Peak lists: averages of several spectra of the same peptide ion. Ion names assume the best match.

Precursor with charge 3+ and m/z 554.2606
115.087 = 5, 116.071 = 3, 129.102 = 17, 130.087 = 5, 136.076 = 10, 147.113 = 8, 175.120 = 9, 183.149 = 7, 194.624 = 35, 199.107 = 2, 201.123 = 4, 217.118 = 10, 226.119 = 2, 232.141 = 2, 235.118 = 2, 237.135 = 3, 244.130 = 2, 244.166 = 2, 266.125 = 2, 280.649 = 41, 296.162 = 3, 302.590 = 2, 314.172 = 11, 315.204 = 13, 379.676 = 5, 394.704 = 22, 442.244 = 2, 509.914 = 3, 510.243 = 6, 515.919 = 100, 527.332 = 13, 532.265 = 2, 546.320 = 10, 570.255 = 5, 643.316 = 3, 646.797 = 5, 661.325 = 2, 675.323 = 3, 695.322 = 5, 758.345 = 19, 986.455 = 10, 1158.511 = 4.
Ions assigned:
Imm-Y: 136.076
y1: 175.120
y3^2: 194.624
y5^2: 280.649
b6^2: 379.676
y7^2: 394.704
y13^3: 515.919
internal PRYPE: 643.316
y11^2: 646.797
y6: 675.323
b6: 758.345
b8: 986.455
b10: 1158.511
Peptide call: DPRYPEDLDGDGRR
Probability correct: 99%
Mods: none | Elemental formula: C68H105N23O26 | Bond coverage: 9 of 13 | Stretches of unproven order: P2-R3, Y4-E6, G12-R13

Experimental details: The analysed material came from Escherichia coli. Ions fragmented via HCD.